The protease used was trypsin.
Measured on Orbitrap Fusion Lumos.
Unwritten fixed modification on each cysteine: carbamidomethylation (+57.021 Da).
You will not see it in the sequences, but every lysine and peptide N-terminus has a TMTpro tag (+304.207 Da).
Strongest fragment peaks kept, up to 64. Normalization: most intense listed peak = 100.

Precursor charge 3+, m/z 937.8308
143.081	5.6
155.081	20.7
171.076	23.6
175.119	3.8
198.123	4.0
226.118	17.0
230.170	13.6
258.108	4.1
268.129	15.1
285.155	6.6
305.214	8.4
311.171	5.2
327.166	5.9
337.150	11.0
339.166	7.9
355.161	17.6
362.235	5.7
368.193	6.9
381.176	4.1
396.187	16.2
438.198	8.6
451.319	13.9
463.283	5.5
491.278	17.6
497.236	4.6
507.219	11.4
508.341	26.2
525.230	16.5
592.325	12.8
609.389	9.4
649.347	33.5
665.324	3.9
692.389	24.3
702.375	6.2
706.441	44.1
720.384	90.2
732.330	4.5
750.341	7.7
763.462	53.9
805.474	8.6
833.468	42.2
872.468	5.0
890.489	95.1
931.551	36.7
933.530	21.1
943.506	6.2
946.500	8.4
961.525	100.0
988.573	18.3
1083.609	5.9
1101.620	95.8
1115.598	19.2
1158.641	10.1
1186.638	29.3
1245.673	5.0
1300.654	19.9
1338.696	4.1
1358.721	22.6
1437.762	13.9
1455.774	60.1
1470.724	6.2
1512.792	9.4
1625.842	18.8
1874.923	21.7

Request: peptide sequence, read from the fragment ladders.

The precursor ion at m/z 937.8308 carries charge 3+, so its neutral mass is 2810.471 Da.

y fragments, read from the C-terminus, starting with one water and one proton (19.018):
y1 451.319: +432.301 = K(+304.21)
y2 508.341: +57.022 = G
y3 609.389: +101.048 = T
y4 706.441: +97.052 = P
y5 763.462: +57.021 = G
y7 931.551: +168.089 = tentatively A + P, order unknown
y8 988.573: +57.022 = G
y9 1101.620: +113.047 = P(+15.99)
y11 1245.673: +144.053 = tentatively G + S, order unknown
y12 1358.721: +113.048 = P(+15.99)
y13 1455.774: +97.053 = P
y14 1512.792: +57.018 = G
y15 1625.842: +113.050 = P(+15.99)
From the final y ion to the full peptide (MH+): 1185.64 = a gap of unknown composition

b series, read from the N-terminus, starting from a proton (1.007):
b1 362.235: +361.228 = G with the terminal +304.21
b2 491.278: +129.043 = E
b3 592.325: +101.047 = T
b4 649.347: +57.022 = G
b5 720.384: +71.037 = A
b6 833.468: +113.084 = L/I
b7 890.489: +57.021 = G
b8 961.525: +71.036 = A
b10 1115.598: +154.073 = tentatively G + P, order unknown
b11 1186.638: +71.040 = A

Reading, N- to C-terminus: GETGALGA[gap 154.073]AP(+15.99)GPP(+15.99)[gap 144.053]P(+15.99)G[gap 168.089]GPTGK (unresolved stretches are given as masses). Read L as L or I.

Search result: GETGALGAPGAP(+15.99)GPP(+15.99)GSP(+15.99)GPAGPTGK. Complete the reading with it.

154.073: PG, 154.074 by calculation
144.053: GS, 144.053 by calculation
168.089: PA, 168.090 by calculation
The peptide's calculated mass is 2810.470 Da.

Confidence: 90%
Fragment assignments:
b8 961.525
y9 1101.620
b7 890.489
b5 720.384
y13 1455.774
y5 763.462
y4 706.441
b6 833.468
y7 931.551
b4 649.347
b11 1186.638
y2 508.341
a5 692.389
int P(+15.99)G 171.076
y12 1358.721
a8 933.530
int PG 155.081
b10 1115.598
y15 1625.842
y8 988.573
b2 491.278
int PP(+15.99)GS 355.161
int GAP 226.118
int P(+15.99)GPP(+15.99)GS 525.230
int PGAP(+15.99)G 396.187
int P(+15.99)GP 268.129
y1 451.319
y13-H2O 1437.762
b3 592.325
a11 1158.641
y3 609.389
y14 1512.792
int P(+15.99)GPP(+15.99)G 438.198
a6 805.474
intact tag 305.214
int PGAP(+15.99) 339.166
b5-H2O 702.375
y9-H2O 1083.609
int AGPT 327.166
b1 362.235
int P(+15.99)G-CO 143.081
a2 463.283
y11 1245.673
int P(+15.99)GPP(+15.99) 381.176
int P(+15.99)GS 258.108
b13-H2O 1338.696